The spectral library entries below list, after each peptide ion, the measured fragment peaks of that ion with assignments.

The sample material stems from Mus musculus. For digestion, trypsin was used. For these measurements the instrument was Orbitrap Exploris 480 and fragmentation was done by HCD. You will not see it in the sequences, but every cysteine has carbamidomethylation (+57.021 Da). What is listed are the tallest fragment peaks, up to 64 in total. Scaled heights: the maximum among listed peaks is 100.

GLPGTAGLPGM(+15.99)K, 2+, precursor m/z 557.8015
110.071,4%
120.081,19%
127.087,5% [internal-PG-28]
128.071,8%
129.103,6% [y1-18]
143.118,30% [a2]
145.097,15%
147.113,4% [y1]
155.082,16% [internal-PG]
159.092,8%
163.108,12%
171.113,8% [b2]
176.107,4%
185.165,3%
201.125,4%
221.129,100%
229.100,4%
234.146,4%
238.119,4% [internal-PGT-18]
246.125,4%
249.123,22%
256.129,10% [internal-PGT]
274.118,3%
304.096,3%
309.155,5%
327.130,7%
327.172,4%
335.194,12%
336.154,5%
351.171,4% [y3]
382.175,3%
386.707,4% [y8-18(2+)]
414.176,4%
430.213,8% [y4-18]
434.262,4%
448.223,41% [y4]
454.735,3%
463.742,36% [y10-18(2+)]
469.276,6% [a6]
472.748,86% [y10(2+)]
479.263,8% [b6-18]
497.273,12% [b6]
513.246,3%
521.294,10%
548.777,3%
549.788,3%
592.330,25%
618.325,16% [y6]
633.312,3%
651.349,5%
688.351,3%
689.363,14% [y7]
697.334,3%
715.308,3%
741.401,4%
764.381,3%
778.408,18%
782.393,6%
790.408,16% [y8]
829.429,5% [y9-18]
847.438,30% [y9]
865.441,61%
888.480,5%
944.488,18% [y10]
Match confidence: very high

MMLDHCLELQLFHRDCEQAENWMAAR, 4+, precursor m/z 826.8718
110.071,16% [immonium H]
120.081,16% [immonium F]
159.092,24% [immonium W]
175.119,20% [y1]
187.090,37%
235.094,47% [a2]
263.089,39% [b2]
317.193,35% [y3]
448.234,66% [y4]
515.712,22% [b8(2+)]
572.257,14% [b9(2+)]
628.259,13% [b5]
634.313,50% [y5]
636.285,24% [b10(2+)]
743.664,14% [b17(3+)]
748.357,84% [y6]
759.346,18%
777.024,15%
777.352,24%
786.352,51% [b18(3+)]
810.037,32% [b19(3+)]
810.360,40%
818.371,19%
818.621,22%
818.860,30% [y13(2+)]
822.620,55% [precursor-17(4+)]
822.867,100% [precursor-17(4+) isotope]
823.118,71% [precursor-17(4+) 2nd isotope]
853.049,25% [b20(3+)]
877.399,52% [y7]
879.380,12%
887.384,60% [y14(2+)]
888.372,32%
891.060,24% [b21(3+)]
893.079,13% [y21(3+)]
893.751,13%
933.422,13%
938.757,31% [y22(3+)]
948.439,41% [y8]
952.405,16% [y15-17(2+)]
952.885,16%
953.407,17%
960.917,90% [y15(2+)]
977.104,24% [y23(3+)]
977.763,31%
1009.457,40%
1014.802,43% [y24(3+)]
1017.460,80% [y16(2+)]
1030.418,60% [b8]
1032.408,13%
1058.484,16% [y25(3+)]
1058.812,40% [y25(3+) isotope]
1072.981,15% [y17-17(2+)]
1076.506,13% [y9]
1081.492,36% [y17(2+)]
1114.990,14% [b17(2+)]
1138.033,14% [y18(2+)]
1143.501,26% [b9]
1179.031,12% [b18(2+)]
1202.543,13% [y19(2+)]
1271.552,20% [b10]
1279.073,12% [b20(2+)]
1279.543,14%
1336.079,16% [b21(2+)]
Match confidence: very high

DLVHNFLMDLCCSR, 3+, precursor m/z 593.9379
110.071,20% [immonium H]
120.081,58% [immonium F]
122.956,9%
133.043,19% [immonium C(cam)]
136.075,13%
143.118,86%
159.092,12%
171.113,28%
185.165,12% [internal-LV-28]
187.108,18%
200.139,60%
201.123,37% [a2]
213.160,15% [internal-LV]
228.135,40%
229.116,18% [b2]
261.157,19%
286.140,21%
349.684,18%
375.203,13% [internal-NFL]
399.168,10%
415.213,12%
422.183,43% [y3]
579.290,19% [b5]
582.213,100% [y4]
584.207,14%
602.345,13%
695.296,46% [y5]
698.379,23%
726.355,98% [b6]
792.306,17% [y6-18]
805.443,17%
805.640,11%
810.329,91% [y6]
811.313,24%
812.473,63%
839.438,61% [b7]
941.360,59% [y7]
959.548,48%
980.551,18%
1079.626,21%
1085.506,30% [b9]
Match confidence: very high

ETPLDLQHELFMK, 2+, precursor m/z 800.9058
110.071,9% [immonium H]
120.081,11% [immonium F]
129.102,19% [y1-18]
130.086,5% [y1-17]
136.076,13%
143.118,17%
147.113,18% [y1]
159.092,7%
171.113,12%
175.119,8%
183.149,10% [internal-PL-28]
185.092,9%
185.165,7%
199.180,5%
201.123,5%
203.103,12% [a2]
211.144,7% [internal-PL]
213.087,9% [b2-18]
242.114,7%
278.154,10% [y2]
288.118,11%
310.139,6% [b3-18]
326.172,20% [internal-PLD]
359.155,6%
425.220,7% [y3]
458.225,8% [y7-17(2+)]
580.796,10% [y9(2+)]
637.331,5% [y10(2+)]
667.347,6% [y5]
685.860,100% [y11(2+)]
687.292,16%
714.353,5%
724.391,10%
736.370,7% [y12(2+)]
779.351,7%
780.343,13%
782.896,7%
783.377,5%
791.394,6%
791.902,27% [precursor-18(2+)]
804.409,11% [y6]
872.430,5%
909.492,6%
927.423,10%
932.465,8% [y7]
946.495,7%
956.506,67%
1025.475,5%
1045.531,12% [y8]
1088.510,10%
1089.527,8%
1093.555,6%
1142.581,17% [y9-18]
1145.635,14%
1160.569,19% [y9]
1213.624,11%
1259.674,5%
1273.667,7% [y10]
1342.648,6%
1370.714,19% [y11]
1373.619,6%
1374.603,5%
1429.685,5%
1430.720,6%
Match confidence: very high

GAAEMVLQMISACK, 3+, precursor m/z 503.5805
120.081,100%
129.066,34% [b2]
129.102,9% [y1-18]
131.118,4%
133.043,12% [immonium C(cam)]
133.086,4%
136.076,32%
147.113,9% [y1]
155.082,11%
159.092,6%
173.092,6% [internal-AE-28]
175.119,13%
200.103,10% [b3]
201.087,16% [internal-AE]
201.123,4% [internal-IS]
203.122,9% [internal-MV-28]
217.138,10%
231.117,9% [internal-MV]
242.149,8% [internal-LQ]
261.089,5% [internal-EM]
290.640,4%
304.163,8%
306.669,4%
307.144,34% [y2]
329.146,8% [b4]
332.128,10% [internal-AEM]
373.190,5% [internal-LQM]
378.182,15% [y3]
403.203,5% [internal-MISA]
410.197,8% [y7-18(2+)]
431.198,7% [internal-AEMV]
432.195,6%
433.201,21%
453.820,4%
460.188,13% [b5]
465.213,81% [y4]
513.253,4%
531.263,7% [a6]
559.158,4%
559.254,23% [b6]
560.268,6%
578.297,48% [y5]
580.273,51%
617.363,15%
672.338,14% [b7]
709.335,55% [y6]
709.470,6%
711.335,6%
724.325,5%
727.337,10%
752.428,5%
780.434,16%
800.385,5% [b8]
819.383,5% [y7-18]
820.365,21% [y7-17]
837.384,20% [y7]
838.399,7%
927.497,5%
931.435,6% [b9]
950.478,19% [y8]
952.473,4%
Match confidence: very high